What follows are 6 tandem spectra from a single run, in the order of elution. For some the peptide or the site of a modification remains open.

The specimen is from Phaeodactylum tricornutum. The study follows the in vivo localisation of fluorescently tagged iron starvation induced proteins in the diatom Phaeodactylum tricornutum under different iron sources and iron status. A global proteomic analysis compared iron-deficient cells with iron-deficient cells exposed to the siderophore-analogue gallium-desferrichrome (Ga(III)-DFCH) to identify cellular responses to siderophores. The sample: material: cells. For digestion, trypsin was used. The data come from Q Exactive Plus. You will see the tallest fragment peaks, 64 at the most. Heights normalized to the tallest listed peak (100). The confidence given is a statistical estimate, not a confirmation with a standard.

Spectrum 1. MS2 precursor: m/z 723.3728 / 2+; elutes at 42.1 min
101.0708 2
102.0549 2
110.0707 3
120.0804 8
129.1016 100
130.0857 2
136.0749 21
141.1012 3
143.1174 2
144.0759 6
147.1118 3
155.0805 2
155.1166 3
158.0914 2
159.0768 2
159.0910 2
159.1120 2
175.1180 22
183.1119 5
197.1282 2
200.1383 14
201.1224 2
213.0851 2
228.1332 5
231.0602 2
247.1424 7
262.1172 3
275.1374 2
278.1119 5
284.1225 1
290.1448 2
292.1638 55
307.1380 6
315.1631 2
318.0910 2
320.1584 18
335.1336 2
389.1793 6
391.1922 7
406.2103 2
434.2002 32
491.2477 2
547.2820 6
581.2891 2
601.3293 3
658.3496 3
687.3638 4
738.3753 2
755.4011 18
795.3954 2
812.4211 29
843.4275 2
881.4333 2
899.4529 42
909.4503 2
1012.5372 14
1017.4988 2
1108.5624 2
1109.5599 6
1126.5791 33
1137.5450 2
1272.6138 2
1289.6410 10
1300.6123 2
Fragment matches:
a(1)	129.1016
a(2)	292.1638
y(9)	899.4529
y(11)	1126.5791
b(3)	434.2002
y(8)	812.4211
y(1)	175.1180
imm Y	136.0749
y(7)	755.4011
b(2)	320.1584
y(10)	1012.5372
int. NL-CO	200.1383
y(12)	1289.6410
y(3)	391.1922
b(4)	547.2820
y(11)-NH3	1109.5599
int. LS-H2O	183.1119
int. YN	278.1119
int. NL	228.1332
y(5)	601.3293
y(6)	658.3496
y(12)-NH3	1272.6138
y(8)-NH3	795.3954
y(2)	290.1448
int. LS	201.1224
y(1)-NH3	158.0914
int. GP	155.0805
int. NLS	315.1631
y(7)-NH3	738.3753
y(11)-H2O	1108.5624
a(3)	406.2103
int. PGPITD	581.2891
Possible sequences: {"(cam)-VYNLSGPGPITDR": 0.80, "another sequence or form": 0.20}

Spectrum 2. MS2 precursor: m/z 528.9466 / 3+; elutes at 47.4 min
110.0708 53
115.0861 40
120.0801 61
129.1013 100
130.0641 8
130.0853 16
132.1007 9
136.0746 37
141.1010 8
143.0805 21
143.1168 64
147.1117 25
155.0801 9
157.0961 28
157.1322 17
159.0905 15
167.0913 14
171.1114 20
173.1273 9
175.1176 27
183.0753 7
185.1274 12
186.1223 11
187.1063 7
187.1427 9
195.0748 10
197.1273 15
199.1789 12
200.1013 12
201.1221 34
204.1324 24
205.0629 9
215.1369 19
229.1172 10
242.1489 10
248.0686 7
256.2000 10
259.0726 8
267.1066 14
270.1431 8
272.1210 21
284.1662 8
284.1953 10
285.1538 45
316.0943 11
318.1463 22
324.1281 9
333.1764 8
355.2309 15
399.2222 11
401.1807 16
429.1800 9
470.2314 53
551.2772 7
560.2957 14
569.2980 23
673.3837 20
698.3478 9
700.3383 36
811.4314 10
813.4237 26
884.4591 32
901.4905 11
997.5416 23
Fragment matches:
y(1)-H2O	129.1013
y(3)	470.2314
imm H	110.0708
y(4) 2+	285.1538
a(2)	115.0861
y(5)	700.3383
y(7)	884.4591
y(6)	813.4237
y(1)	147.1117
y(8)	997.5416
y(4)	569.2980
int. M(ox)GI	318.1463
b(2)	143.0805
y(1)-NH3	130.0853
int. GILA	355.2309
y(2) 2+	167.0913
int. GIL	284.1953
y(2)	333.1764
Possible sequences: {"AAQM(ox)GILALMVHE(cam)K": 0.60, "AAQM(ox)GILALMVH(cam)EK": 0.15, "another sequence or form": 0.25}

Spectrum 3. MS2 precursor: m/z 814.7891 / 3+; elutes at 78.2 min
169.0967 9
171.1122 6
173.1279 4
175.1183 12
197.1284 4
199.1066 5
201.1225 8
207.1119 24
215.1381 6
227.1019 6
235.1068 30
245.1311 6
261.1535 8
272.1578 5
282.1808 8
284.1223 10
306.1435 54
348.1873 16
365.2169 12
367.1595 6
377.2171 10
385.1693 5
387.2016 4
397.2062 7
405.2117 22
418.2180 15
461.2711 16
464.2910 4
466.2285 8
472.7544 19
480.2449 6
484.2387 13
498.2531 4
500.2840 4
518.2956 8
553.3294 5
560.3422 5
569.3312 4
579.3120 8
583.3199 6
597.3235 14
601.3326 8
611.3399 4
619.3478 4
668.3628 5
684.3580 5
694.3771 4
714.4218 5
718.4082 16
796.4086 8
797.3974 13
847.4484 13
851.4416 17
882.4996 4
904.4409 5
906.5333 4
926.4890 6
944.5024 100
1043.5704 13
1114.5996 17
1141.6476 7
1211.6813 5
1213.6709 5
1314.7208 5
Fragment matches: -
Possible sequences: no peptide assigned

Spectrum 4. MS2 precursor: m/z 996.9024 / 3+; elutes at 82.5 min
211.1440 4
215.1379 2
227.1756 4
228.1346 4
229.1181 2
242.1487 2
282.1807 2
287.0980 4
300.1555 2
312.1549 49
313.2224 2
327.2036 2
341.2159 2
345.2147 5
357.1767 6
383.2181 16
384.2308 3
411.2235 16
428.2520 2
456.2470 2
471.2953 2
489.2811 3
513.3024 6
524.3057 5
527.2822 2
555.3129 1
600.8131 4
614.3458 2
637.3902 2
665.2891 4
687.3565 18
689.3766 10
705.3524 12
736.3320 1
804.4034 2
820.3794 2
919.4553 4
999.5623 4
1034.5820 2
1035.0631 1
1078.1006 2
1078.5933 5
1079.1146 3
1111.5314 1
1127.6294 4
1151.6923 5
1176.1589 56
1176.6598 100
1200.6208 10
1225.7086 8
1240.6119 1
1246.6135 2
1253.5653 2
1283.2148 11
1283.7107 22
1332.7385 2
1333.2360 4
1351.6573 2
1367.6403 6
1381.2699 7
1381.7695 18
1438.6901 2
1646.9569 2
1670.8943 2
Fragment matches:
y(22) 2+ M+1	1176.6598
y(22) 2+	1176.1589
int. PVD	312.1549
y(24) 2+ M+1	1283.7107
y(26) 2+ M+1	1381.7695
int. PVDV	411.2235
y(6)	705.3524
y(24) 2+	1283.2148
y(11)	1200.6208
y(23) 2+	1225.7086
y(26) 2+	1381.2699
y(20) 2+ M+1	1078.5933
y(11) 2+	600.8131
y(21) 2+	1127.6294
b(2)	227.1756
y(25) 2+ M+1	1333.2360
y(8)	919.4553
y(4)	489.2811
int. AVA	242.1487
int. IPA	282.1807
y(7)	820.3794
y(25) 2+	1332.7385
y(15)	1670.8943
y(19) 2+	1034.5820
int. PFLI	471.2953
y(20) 2+	1078.1006
b(6)	637.3902
Possible sequences: {"LLPVDVPVSAVARPFLIPALVDSESQVR isolated at M+1": 0.99}

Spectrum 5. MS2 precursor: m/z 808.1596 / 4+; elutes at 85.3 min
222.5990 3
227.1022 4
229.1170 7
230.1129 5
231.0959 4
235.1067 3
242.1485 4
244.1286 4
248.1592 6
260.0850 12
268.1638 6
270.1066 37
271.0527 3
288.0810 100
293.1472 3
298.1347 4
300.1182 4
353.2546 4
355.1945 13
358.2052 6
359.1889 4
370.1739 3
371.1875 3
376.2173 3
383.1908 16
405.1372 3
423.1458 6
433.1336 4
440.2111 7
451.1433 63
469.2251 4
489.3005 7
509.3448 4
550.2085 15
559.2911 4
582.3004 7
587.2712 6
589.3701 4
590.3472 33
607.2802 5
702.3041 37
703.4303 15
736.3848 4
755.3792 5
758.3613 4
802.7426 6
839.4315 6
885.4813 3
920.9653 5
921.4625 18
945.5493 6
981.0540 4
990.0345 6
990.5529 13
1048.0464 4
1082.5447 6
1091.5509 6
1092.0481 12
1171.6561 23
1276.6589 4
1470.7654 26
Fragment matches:
b(2)	288.0810
b(3)	451.1433
int. PGD	270.1066
y(5)	590.3472
y(13)	1470.7654
y(10)	1171.6561
int. PGDL	383.1908
b(4)	550.2085
y(6)	703.4303
a(2)	260.0850
int. PGDLG	440.2111
y(4)	489.3005
int. DL	229.1170
y(8)	945.5493
y(2)	248.1592
int. PLG	268.1638
a(3)	423.1458
y(3)-H2O	358.2052
int. QT	230.1129
int. PLGLK	509.3448
y(27) 4+	736.3848
y(3)-NH3	359.1889
b(3)-H2O	433.1336
int. PEEL	469.2251
int. LQ	242.1485
int. PE	227.1022
int. PSD	300.1182
y(18)-H2O 2+	981.0540
y(3)	376.2173
Possible sequences: {"(cam)-DDYVPGDLGFDPLGLKPSDPEELITLQTK": 0.20, "DD(cam)YVPGDLGFDPLGLKPSDPEELITLQTK": 0.10, "D(cam)DYVPGDLGFDPLGLKPSDPEELITLQTK": 0.10, "another sequence or form": 0.60}

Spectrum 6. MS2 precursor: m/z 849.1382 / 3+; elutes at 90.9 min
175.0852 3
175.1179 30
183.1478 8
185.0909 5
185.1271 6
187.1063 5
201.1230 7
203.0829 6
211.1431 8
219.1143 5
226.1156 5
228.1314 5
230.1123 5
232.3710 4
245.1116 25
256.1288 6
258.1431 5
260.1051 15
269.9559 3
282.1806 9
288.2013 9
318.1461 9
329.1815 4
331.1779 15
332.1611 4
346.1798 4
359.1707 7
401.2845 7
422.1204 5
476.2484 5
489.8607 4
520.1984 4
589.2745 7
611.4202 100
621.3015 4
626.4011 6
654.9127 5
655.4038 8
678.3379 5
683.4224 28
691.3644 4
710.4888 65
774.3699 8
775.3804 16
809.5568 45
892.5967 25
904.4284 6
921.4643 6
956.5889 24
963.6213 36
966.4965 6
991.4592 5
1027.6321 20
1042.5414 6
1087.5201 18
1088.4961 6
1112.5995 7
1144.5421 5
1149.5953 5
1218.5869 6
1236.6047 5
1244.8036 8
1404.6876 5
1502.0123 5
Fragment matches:
y(5)	611.4202
y(6)	710.4888
y(7)	809.5568
y(1)	175.1179
y(8)-CH4SO	892.5967
y(8)	956.5889
y(9)	1027.6321
a(4)	331.1779
b(3)	260.1051
y(2)	288.2013
int. PAL	282.1806
int. AM(ox)V	318.1461
y(12)-CH4SO	1244.8036
int. PL-CO	183.1478
int. PL	211.1431
b(4)	359.1707
b(6)-H2O	589.2745
y(3)	401.2845
int. VT	201.1230
b(12)-H2O	1218.5869
int. SPA	256.1288
b(9)-NH3	904.4284
int. AL	185.1271
b(2)	203.0829
b(14)	1404.6876
b(12)	1236.6047
int. VQ	228.1314
int. GVT	258.1431
int. TFVQ	476.2484
y(12) 2+	654.9127
int. SP	185.0909
int. SV	187.1063
int. AGVT	329.1815
int. LAM(ox)	332.1611
int. M(ox)VV	346.1798
Possible sequences: {"MAGVTFVQSVESPALAM(ox)VVPLLLR isolated at M+1": 0.99}